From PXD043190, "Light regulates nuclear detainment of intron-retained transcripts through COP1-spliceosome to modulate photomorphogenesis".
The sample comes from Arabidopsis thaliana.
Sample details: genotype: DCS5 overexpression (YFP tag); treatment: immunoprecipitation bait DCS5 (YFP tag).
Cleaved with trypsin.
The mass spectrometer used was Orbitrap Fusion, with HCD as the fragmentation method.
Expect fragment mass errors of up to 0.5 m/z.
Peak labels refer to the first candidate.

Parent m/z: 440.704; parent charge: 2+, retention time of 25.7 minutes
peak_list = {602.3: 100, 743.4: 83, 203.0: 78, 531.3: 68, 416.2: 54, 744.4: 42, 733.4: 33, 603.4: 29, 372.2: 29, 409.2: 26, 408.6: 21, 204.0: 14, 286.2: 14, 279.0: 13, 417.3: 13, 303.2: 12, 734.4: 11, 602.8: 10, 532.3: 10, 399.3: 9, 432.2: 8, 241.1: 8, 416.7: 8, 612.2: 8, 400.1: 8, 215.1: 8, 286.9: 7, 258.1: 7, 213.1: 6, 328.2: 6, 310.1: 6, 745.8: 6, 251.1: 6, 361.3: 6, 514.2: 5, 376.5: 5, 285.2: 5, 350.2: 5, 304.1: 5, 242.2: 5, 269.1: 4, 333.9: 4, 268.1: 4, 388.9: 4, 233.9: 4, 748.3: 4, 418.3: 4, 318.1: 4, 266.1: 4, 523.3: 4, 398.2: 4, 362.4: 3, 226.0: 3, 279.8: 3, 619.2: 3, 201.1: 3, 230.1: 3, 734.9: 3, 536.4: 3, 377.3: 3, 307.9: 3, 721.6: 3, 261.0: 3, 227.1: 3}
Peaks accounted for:
| m/z | ion |
|---|---|
| 303.2 | y_2 +QR |
| 416.2 | y_3 +I |
| 531.3 | y_4 +D |
| 602.3 | y_5 +A |
| 733.4 | y_6 +M |
| 279.0 | b_2 +M[Oxidation]M |
| 350.2 | b_3 +A |
| 286.2 | y_2-NH3 |
| 398.2 | y_3-H2O |
| 399.3 | y_3-NH3 |
| 514.2 | y_4-NH3 |
| 261.0 | b_2-H2O |
| 251.1 | a_2 |
| 532.3 | y_4 iso1 |
| 734.4 | y_6 iso1 |
ID: M[Oxidation]MADIQR, 0.95
Modifications: oxidation on M1
Elemental formula: C34H61N11O12S2
Matched intensity: 39%
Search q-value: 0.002
Measured neutral mass: 879.393 Da
Order taken from the database: Q6-R7